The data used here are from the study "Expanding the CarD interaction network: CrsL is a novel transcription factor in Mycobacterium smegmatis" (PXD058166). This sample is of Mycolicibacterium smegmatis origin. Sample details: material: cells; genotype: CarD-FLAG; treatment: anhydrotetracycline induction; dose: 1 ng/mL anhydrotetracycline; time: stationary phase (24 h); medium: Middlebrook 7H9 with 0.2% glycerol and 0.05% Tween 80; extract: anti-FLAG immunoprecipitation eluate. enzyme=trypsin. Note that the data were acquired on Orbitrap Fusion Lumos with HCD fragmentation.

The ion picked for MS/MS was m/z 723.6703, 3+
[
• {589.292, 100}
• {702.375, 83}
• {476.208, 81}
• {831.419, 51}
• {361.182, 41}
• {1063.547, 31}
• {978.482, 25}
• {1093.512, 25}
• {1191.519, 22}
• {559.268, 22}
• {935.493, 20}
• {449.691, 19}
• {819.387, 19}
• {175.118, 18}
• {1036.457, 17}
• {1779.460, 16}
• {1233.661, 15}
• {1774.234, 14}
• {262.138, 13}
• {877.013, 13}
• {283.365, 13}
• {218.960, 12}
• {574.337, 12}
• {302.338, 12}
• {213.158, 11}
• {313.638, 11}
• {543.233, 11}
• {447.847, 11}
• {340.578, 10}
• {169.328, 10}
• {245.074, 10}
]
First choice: VSKEDPYAGEDFELLDADR, probability 99%
Modifications: none; Precursor mass error: -0.9 ppm; Share of listed intensity explained: 65%; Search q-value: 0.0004; Measured neutral mass: 2167.989 Da; Residues the ladder does not order: V1-D5, P6-Y7, A8-E10, A17-D18
Interpreted peaks:
175.118 y1
361.182 y3
476.208 y4
589.292 y5
702.375 y6
831.419 y7
978.482 y8
1093.512 y9
559.268 b5
819.387 b7
1191.519 b11
245.074 int. ED